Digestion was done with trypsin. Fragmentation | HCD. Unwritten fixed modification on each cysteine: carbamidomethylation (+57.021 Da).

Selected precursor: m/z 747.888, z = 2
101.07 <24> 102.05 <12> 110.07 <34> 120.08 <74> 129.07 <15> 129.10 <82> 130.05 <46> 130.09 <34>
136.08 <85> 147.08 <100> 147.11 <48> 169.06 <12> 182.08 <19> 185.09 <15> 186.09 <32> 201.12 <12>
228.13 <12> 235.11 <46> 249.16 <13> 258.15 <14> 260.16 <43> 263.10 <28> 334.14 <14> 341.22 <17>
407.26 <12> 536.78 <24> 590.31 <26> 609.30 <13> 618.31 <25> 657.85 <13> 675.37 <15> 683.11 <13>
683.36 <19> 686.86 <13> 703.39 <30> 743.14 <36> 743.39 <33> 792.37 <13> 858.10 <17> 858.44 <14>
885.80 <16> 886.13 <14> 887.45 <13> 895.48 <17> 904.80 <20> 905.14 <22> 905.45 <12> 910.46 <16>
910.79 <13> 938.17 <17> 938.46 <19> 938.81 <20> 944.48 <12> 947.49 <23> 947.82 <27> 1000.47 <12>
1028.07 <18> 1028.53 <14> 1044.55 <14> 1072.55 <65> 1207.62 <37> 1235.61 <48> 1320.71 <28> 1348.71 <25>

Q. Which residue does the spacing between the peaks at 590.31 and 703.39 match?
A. The gap comes to 113.08. The residue that fits is leucine or isoleucine (L/I), residue mass 113.08.

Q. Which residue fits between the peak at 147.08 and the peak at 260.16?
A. Peak-to-peak difference 113.08; matches leucine or isoleucine (L/I), residue mass 113.08.

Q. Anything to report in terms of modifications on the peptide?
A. None.

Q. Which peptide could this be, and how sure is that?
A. GQTFRLPSGQYLQ
Reliability: 99%
Lower-ranked matches: none

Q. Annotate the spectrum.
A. 147.08 = y1, 136.08 = Imm-Y, 120.08 = Imm-F, 1072.55 = b10, 1235.61 = b11, 130.05 = y1-NH3, 260.16 = y2, 1207.62 = a11, 186.09 = b2, 703.39 = b6, 1320.71 = a12, 590.31 = b5, 1348.71 = b12, 618.31 = b11^2, 536.78 = b10^2, 101.07 = Imm-Q, 129.07 = y1-H2O, 185.09 = internal-PS, 1044.55 = y9-NH3, 609.30 = b11-H2O^2, 887.45 = y8-H2O, 944.48 = b9, 169.06 = b2-NH3